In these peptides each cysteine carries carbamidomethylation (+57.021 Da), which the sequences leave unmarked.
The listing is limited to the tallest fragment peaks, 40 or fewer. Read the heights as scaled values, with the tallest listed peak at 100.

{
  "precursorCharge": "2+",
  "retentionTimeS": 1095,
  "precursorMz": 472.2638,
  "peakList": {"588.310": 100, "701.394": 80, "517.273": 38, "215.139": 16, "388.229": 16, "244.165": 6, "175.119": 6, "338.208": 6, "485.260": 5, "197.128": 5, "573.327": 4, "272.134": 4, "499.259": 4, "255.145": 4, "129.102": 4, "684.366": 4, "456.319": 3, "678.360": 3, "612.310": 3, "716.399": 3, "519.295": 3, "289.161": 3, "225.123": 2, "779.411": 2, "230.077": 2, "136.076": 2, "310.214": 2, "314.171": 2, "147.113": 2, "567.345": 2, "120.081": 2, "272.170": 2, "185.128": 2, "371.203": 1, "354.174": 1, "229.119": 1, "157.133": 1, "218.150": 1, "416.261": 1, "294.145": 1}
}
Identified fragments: 175.119 y1; 289.161 y2; 388.229 y3; 517.273 y4; 588.310 y5; 701.394 y6; 272.134 y2-NH3; 371.203 y3-NH3; 499.259 y4-H2O; 684.366 y6-NH3; 225.123 b2-H2O; 338.208 b3-H2O; 215.139 a2; 157.133 int LA-CO; 185.128 int LA; 229.119 int EV; 314.171 int LAE
ID: ELLAEVNR
Match confidence: high
Modified residues: none
Monoisotopic mass: 942.5134 Da
Precursor error: -0.4 ppm
Matched intensity: 82%
Bond coverage: 6 of 7
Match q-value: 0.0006
Taxon: Chlamydomonas reinhardtii
Precursor neutral mass: 942.513 Da
Stretches of unproven order: E1-L2

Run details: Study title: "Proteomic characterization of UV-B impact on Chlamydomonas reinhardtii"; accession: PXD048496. The biological material was derived from Chlamydomonas reinhardtii. Experimental condition: material: cells, membrane-enriched pellet; treatment: UV-B; time: 16 h; medium: High Salt Medium. Peptides were generated by digestion with trypsin. These spectra were measured on Q Exactive HF.